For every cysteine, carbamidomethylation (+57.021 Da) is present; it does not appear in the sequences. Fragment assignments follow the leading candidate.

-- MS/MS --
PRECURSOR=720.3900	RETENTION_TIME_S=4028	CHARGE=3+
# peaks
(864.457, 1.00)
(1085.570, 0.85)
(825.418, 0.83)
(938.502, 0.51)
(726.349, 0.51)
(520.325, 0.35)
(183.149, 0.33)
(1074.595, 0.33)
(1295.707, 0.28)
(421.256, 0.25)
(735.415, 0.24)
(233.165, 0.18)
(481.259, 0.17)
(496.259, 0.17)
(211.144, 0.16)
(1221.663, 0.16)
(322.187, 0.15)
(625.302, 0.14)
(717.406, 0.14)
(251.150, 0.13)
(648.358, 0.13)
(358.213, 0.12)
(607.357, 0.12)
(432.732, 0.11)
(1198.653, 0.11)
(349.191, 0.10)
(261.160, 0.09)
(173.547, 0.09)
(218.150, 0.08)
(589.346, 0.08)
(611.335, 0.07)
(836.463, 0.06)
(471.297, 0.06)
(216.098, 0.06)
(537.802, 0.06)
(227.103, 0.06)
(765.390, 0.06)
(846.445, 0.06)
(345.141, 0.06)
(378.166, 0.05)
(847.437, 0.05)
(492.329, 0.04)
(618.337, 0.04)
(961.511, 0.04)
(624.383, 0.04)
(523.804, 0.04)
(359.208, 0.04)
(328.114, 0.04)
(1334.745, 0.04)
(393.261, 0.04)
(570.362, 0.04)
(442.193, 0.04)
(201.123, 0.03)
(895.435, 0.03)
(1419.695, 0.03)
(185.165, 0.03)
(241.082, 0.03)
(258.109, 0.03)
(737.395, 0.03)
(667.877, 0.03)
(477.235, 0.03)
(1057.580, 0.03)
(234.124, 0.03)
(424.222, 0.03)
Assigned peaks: 218.150 y2 | 349.191 y3 | 496.259 y4 | 625.302 y5 | 726.349 y6 | 825.418 y7 | 938.502 y8 | 1085.570 y9 | 1198.653 y10 | 1295.707 y11 | 648.358 y11²⁺ | 251.150 b2 | 322.187 b3 | 421.256 b4 | 520.325 b5 | 607.357 b6 | 735.415 b7 | 864.457 b8 | 432.732 b8²⁺ | 961.511 b9 | 481.259 b9²⁺ | 1074.595 b10 | 537.802 b10²⁺ | 1221.663 b11 | 611.335 b11²⁺ | 1334.745 b12 | 667.877 b12²⁺ | 717.406 b13²⁺ | 201.123 y2-NH3 | 589.346 b6-H2O | 359.208 b7-H2O²⁺ | 846.445 b8-H2O | 847.437 b8-NH3 | 424.222 b8-NH3²⁺ | 393.261 a4 | 492.329 a5 | 836.463 a8 | 183.149 internal-PI-CO | 211.144 internal-PI | 216.098 internal-SQ | 227.103 internal-EP | 233.165 internal-IF-CO | 258.109 internal-QE | 261.160 internal-IF | 345.141 internal-SQE | 358.213 internal-PIF | 378.166 internal-TEF | 442.193 internal-SQEP | 471.297 internal-PIFI | 477.235 internal-VTEF | 570.362 internal-PIFIV
Matches:
1. LHAVVSQEPIFIVTEFMAK [almost certain]
Mods: none
Chemical formula: C101H159N23O27S
Mass error: -0.7 ppm
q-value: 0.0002
Protein match: Tyrosine-protein kinase HCK (Hck, P08103)
Measured neutral mass: 2158.148 Da

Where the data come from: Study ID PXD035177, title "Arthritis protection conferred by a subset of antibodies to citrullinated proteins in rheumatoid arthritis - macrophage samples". The analysed material came from Mus musculus. The sample: material: macrophage protein extract; treatment: LPS stimulation overnight; dose: 500 ng/ml LPS; extract: immunoprecipitation with biotinylated monoclonal antibody. The protease used was trypsin. Instrument used: Orbitrap Fusion Lumos. Fragmentation used: HCD.